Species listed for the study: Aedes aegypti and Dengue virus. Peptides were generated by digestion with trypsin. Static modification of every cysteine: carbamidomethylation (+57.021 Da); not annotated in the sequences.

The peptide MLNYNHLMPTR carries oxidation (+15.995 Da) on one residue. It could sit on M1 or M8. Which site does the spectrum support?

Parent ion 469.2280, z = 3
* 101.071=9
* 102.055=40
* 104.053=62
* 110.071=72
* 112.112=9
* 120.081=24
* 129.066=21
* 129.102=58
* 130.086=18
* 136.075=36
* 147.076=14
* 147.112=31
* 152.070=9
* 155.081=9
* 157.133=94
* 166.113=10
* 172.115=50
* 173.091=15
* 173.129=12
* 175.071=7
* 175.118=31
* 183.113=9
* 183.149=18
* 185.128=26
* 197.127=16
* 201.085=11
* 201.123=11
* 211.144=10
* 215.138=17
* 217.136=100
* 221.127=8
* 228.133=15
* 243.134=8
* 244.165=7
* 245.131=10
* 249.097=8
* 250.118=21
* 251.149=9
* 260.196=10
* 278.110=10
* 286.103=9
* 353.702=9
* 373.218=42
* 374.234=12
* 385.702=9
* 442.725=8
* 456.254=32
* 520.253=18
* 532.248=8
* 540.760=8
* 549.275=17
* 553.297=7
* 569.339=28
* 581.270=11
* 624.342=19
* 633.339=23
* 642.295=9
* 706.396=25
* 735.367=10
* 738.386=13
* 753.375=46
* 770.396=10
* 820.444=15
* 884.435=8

Agreement with y4 at 520.253, y9²⁺ at 581.270 and y5 at 633.339 is found for M8 but not for M1. Modification site M8, peptide MLNYNHLM[+15.9949]PTR.

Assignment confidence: 99%
Peaks accounted for: 104.053 imm(M), 110.071 imm(H), 136.075 imm(Y), 175.118 y1, 217.136 a2, 245.131 b2, 353.702 y6-CH4SO²⁺, 373.218 y3, 385.702 y6²⁺, 442.725 y7²⁺, 456.254 y4-CH4SO, 520.253 y4, 549.275 y9-CH4SO²⁺, 569.339 y5-CH4SO, 581.270 y9²⁺, 633.339 y5, 706.396 y6-CH4SO, 753.375 y6-NH3, 770.396 y6, 820.444 y7-CH4SO, 884.435 y7